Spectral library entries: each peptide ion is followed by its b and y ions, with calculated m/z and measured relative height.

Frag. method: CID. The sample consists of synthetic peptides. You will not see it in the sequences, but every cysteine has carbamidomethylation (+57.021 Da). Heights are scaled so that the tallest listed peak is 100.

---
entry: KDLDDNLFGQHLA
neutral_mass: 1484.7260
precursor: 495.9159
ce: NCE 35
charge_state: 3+
m_z: [179.11, 203.14, 236.62, 244.13, 263.14, 294.14, 336.68, 340.20, 351.16, 357.21, 407.70, 450.24, 468.26, 481.23, 509.75, 525.28, 565.27, 573.77, 587.27, 621.81, 642.30, 672.35, 679.32, 698.85, 701.31, 785.43, 814.39, 899.47, 961.46, 1014.50, 1018.48, 1146.54]
I: [1, 1, 1, 1, 6, 1, 84, 5, 4, 1, 31, 4, 12, 31, 5, 100, 2, 6, 2, 1, 4, 89, 2, 14, 54, 1, 56, 1, 2, 1, 1, 1]
label: ["b3++", "y2", "b4++", "b2", "y5++", "b5++", "y6++", "y3", "b6++", "b3", "b7++", "y8++", "y4", "b8++", "b9++", "y5", "y10++", "b10++", "b5", "y11++", "b11++", "y6", "y12++", "b12++", "b6", "y7", "b7", "y8", "b8", "y9", "b9", "b10"]

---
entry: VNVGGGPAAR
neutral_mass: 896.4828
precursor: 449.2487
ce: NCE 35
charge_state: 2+
m_z: [175.12, 214.12, 236.14, 246.16, 293.16, 313.19, 317.19, 342.69, 370.21, 399.71, 414.25, 427.23, 471.27, 484.25, 528.29, 581.30, 585.31, 652.34, 684.38, 723.38, 798.42]
I: [2, 56, 1, 2, 1, 36, 1, 9, 11, 8, 9, 6, 10, 4, 28, 1, 100, 1, 64, 2, 2]
label: ["y1", "b2", "y5++", "y2", "y7++", "b3", "y3", "y8++", "b4", "y9++", "y4", "b5", "y5", "b6", "y6", "b7", "y7", "b8", "y8", "b9", "y9"]

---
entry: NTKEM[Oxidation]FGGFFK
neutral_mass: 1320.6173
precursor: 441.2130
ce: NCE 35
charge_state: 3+
m_z: [147.11, 216.10, 221.13, 237.12, 278.15, 294.18, 310.64, 344.19, 351.68, 384.17, 412.68, 425.20, 441.19, 441.25, 473.24, 489.72, 498.27, 514.73, 553.77, 555.29, 588.26, 604.29, 620.27, 702.36, 767.34, 849.40, 978.44]
I: [3, 8, 1, 1, 6, 3, 5, 2, 9, 9, 13, 7, 1, 1, 1, 51, 21, 2, 100, 31, 2, 57, 4, 14, 1, 1, 1]
label: ["y1", "b2", "y3++", "b4++", "y5++", "y2", "b5++", "b3", "y6++", "b6++", "b7++", "y7++", "b8++", "y3", "b4", "y8++", "y4", "b9++", "y9++", "y5", "b10++", "y10++", "b5", "y6", "b6", "y7", "y8"]

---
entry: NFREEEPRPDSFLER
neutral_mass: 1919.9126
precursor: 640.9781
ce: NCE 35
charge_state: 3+
m_z: [209.13, 262.12, 274.13, 304.16, 417.25, 418.22, 432.22, 451.70, 510.27, 529.75, 547.26, 558.79, 564.31, 578.28, 623.31, 635.79, 651.35, 676.30, 679.31, 687.84, 752.84, 766.37, 805.35, 809.39, 863.43, 873.91, 902.40, 1019.53, 1116.58]
I: [1, 1, 1, 1, 1, 1, 1, 1, 1, 4, 3, 100, 1, 1, 12, 2, 12, 11, 1, 5, 5, 1, 69, 4, 9, 18, 1, 1, 1]
label: ["y3++", "b2", "b4++", "y2", "y3", "b3", "y7++", "b7++", "y8++", "b8++", "b4", "y9++", "y4", "b9++", "y10++", "b10++", "y5", "b5", "b11++", "y11++", "b12++", "y6", "b6", "b13++", "y7", "b14++", "b7", "y8", "y9"]

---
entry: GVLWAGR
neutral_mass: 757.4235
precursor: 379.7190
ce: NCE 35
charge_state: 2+
m_z: [157.10, 175.12, 232.14, 245.13, 270.18, 301.67, 303.18, 351.21, 456.26, 489.26, 527.30, 584.32, 602.34, 701.41]
I: [14, 1, 7, 1, 26, 100, 24, 1, 13, 59, 7, 1, 50, 1]
label: ["b2", "y1", "y2", "y4++", "b3", "y5++", "y3", "y6++", "b4", "y4", "b5", "b6", "y5", "y6"]

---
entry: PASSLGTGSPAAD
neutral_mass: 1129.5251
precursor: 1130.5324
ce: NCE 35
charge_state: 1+
m_z: [343.16, 373.17, 456.25, 460.20, 513.27, 517.23, 614.31, 618.27, 671.34, 675.29, 758.37, 788.38, 855.42, 875.41, 926.46, 962.44, 997.49, 1033.48]
I: [1, 19, 5, 5, 3, 3, 9, 13, 8, 60, 61, 22, 6, 17, 40, 31, 100, 3]
label: ["b4", "y4", "b5", "y5", "b6", "y6", "b7", "y7", "b8", "y8", "b9", "y9", "b10", "y10", "b11", "y11", "b12", "y12"]